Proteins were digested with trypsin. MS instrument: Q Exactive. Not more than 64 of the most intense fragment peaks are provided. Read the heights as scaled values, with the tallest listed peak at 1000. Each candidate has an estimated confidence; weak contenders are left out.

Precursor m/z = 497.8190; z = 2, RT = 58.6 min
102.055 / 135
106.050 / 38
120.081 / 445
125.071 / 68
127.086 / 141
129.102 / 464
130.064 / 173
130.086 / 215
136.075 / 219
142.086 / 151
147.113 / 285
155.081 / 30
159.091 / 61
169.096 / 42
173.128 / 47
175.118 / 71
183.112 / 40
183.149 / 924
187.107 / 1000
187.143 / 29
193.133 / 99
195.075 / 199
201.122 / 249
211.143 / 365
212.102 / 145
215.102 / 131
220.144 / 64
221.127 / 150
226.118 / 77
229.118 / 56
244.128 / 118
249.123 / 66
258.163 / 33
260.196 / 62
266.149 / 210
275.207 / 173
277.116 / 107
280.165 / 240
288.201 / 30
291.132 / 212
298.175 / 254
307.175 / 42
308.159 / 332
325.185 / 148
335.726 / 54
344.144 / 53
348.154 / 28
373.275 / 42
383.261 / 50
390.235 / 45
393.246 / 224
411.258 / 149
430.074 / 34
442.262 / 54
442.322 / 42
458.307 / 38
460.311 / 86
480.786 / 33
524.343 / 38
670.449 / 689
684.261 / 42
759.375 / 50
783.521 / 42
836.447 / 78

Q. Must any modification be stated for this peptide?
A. Nope.

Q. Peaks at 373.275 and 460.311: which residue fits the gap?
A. Gap of 87.036 observed, consistent with residue mass 87.032 for serine (S).

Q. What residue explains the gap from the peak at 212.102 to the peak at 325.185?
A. The residue matching the gap of 113.083 is leucine or isoleucine (L/I), residue mass 113.084.

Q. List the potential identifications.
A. NPLPISILK [99%]

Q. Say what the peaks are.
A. 147.113 (y1 +K); 260.196 (y2 +L); 373.275 (y3 +I); 460.311 (y4 +S); 670.449 (y6 +PI); 335.726 (y6^2+); 212.102 (b2 +NP); 325.185 (b3 +L); 129.102 (y1-H2O); 130.086 (y1-NH3); 383.261 (y7-H2O^2+); 195.075 (b2-NH3); 307.175 (b3-H2O); 308.159 (b3-NH3); 280.165 (internal PIS-H2O); 298.175 (internal PIS); 411.258 (internal LPIS); 524.343 (internal PISIL)